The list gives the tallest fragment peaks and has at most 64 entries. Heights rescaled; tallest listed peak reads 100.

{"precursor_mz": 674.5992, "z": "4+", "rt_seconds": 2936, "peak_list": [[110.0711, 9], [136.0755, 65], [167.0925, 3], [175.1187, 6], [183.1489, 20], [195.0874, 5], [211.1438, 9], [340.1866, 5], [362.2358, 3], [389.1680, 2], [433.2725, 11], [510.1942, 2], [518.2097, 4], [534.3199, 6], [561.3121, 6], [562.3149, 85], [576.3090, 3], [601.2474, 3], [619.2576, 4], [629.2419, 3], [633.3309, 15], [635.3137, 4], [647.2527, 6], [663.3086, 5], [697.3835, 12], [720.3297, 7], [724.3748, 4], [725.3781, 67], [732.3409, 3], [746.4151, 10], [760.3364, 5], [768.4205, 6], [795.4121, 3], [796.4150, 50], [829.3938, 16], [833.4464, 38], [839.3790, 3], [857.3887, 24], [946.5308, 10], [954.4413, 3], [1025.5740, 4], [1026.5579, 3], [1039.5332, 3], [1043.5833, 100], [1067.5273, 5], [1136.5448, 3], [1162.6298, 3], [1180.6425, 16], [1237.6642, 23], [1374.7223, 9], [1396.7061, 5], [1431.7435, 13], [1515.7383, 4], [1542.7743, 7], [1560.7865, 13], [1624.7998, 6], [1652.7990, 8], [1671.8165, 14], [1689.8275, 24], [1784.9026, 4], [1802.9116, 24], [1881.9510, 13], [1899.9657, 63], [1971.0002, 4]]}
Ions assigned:
1043.5833  y10
562.3149  b3
725.3781  b4
136.0755  Y immonium
1899.9657  y18
796.4150  b5
833.4464  y8
1802.9116  y17
1689.8275  y16
1237.6642  y12
183.1489  int PL-CO
1180.6425  y11
633.3309  y6
1671.8165  y16-H2O
1560.7865  y15
1431.7435  y14
1881.9510  y18-H2O
697.3835  a4
433.2725  b2
746.4151  y7
946.5308  y9
1374.7223  y13
110.0711  H immonium
211.1438  int PL
1652.7990  b13
1542.7743  y15-H2O
175.1187  y1
1624.7998  a13
768.4205  a5
534.3199  a3
663.3086  int PLEEGH
340.1866  int PLE
1067.5273  y20 2+
195.0874  int GH
1971.0002  y19
1784.9026  y17-H2O
1515.7383  b12
1025.5740  y10-H2O
1026.5579  y10-NH3
1162.6298  y11-H2O
576.3090  y5
362.2358  b1
167.0925  int GH-CO
389.1680  int GHGH
Matches:
  (tmtpro)-GAEYAPLEEGHGHPLSLGNTSVR (near certain)
Monoisotopic mass: 2694.3686 Da
Precursor mass error: -0.3 ppm
Share of listed intensity explained: 88%
Bonds covered: 19 of 22
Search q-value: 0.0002
Protein: Probable proton-coupled zinc antiporter SLC30A3 (Slc30a3, Q6QIX3)
Location: 211-233
Organism: Rattus norvegicus
Measured neutral mass: 2694.368 Da
Order not shown by the fragments: N19-V22

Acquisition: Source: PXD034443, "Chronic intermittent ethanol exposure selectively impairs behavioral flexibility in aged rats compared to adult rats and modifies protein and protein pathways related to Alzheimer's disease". In terms of species, the sample is from Rattus norvegicus. Sample details: material: hippocampus; time: young adult (8 weeks old at start); tmt mix: ethanol gavage and water gavage rats; fraction: 17. Protease for the digest: trypsin. Instrument used: Q Exactive HF.